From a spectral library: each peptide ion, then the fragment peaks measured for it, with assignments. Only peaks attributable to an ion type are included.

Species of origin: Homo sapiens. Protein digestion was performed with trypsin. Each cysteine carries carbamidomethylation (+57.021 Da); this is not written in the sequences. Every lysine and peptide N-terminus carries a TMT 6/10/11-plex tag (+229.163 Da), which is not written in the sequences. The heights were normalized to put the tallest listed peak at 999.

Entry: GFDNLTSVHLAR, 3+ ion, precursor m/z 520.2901
110.072,387 [imm. H];
175.119,383 [y1];
223.156,68 [internal HL-CO];
230.169,111 [whole tag];
251.150,223 [internal HL];
324.167,57 [internal SVH];
359.240,256 [y3];
434.259,126 [b2];
496.296,300 [y4];
549.287,740 [b3];
663.331,999 [b4];
682.404,222 [y6];
783.443,228 [y7]
How sure: very strong, 99%

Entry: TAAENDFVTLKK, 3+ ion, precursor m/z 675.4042
120.081,330 [imm. F];
230.170,999 [whole tag];
303.222,138 [a1];
331.217,221 [b1];
374.258,52 [a2];
376.276,300 [y1];
402.255,210 [b2];
473.291,209 [b3];
523.874,36 [y5(2+)];
574.343,39 [a4];
602.331,194 [b4];
716.380,80 [b5];
733.535,105 [y2];
831.405,480 [b6];
846.626,67 [y3];
947.665,171 [y4];
978.478,102 [b7];
1046.734,32 [y5];
1161.576,40 [b9-NH3];
1193.799,50 [y6];
1291.696,35 [b10]
How sure: very strong, 99%

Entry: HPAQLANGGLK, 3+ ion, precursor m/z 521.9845
101.071,342 [imm. Q];
110.072,110 [imm. H];
172.071,47 [internal NG];
229.093,41 [internal NGG];
230.170,741 [whole tag];
232.644,32 [b2(2+)];
268.163,148 [b3(2+)];
297.156,159 [internal PAQ];
339.234,143 [a1];
367.229,946 [b1];
376.276,654 [y1];
388.734,69 [b5(2+)];
464.283,50 [b2];
489.360,125 [y2];
507.326,63 [a3];
535.319,628 [b3];
546.381,165 [y3];
603.403,330 [y4];
635.384,71 [a4];
663.378,999 [b4];
700.421,106 [y5-NH3];
717.445,257 [y5];
771.459,129 [y6-NH3];
776.460,57 [b5];
788.484,126 [y6];
847.496,30 [b6]
How sure: very strong, 99%

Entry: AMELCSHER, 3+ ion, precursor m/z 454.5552
102.055,172 [imm. E];
104.054,53 [imm. M];
110.072,615 [imm. H];
112.087,41 [imm. R-NH3];
133.043,332 [imm. C(cam)];
158.092,49 [y1-NH3];
175.119,457 [y1];
221.114,43 [y3(2+)];
225.099,185 [internal SH];
230.170,407 [whole tag];
267.109,38 [internal HE];
273.212,141 [a1];
301.208,449 [b1];
304.162,190 [y2];
354.139,41 [internal SHE];
385.130,45 [internal CSH];
404.251,157 [a2];
432.247,651 [b2];
441.219,168 [y3];
511.224,39 [y4-NH3];
528.252,385 [y4];
533.296,351 [a3];
561.290,999 [b3];
671.250,42 [y5-NH3];
674.371,149 [b4];
688.284,297 [y5]
How sure: very strong, 99%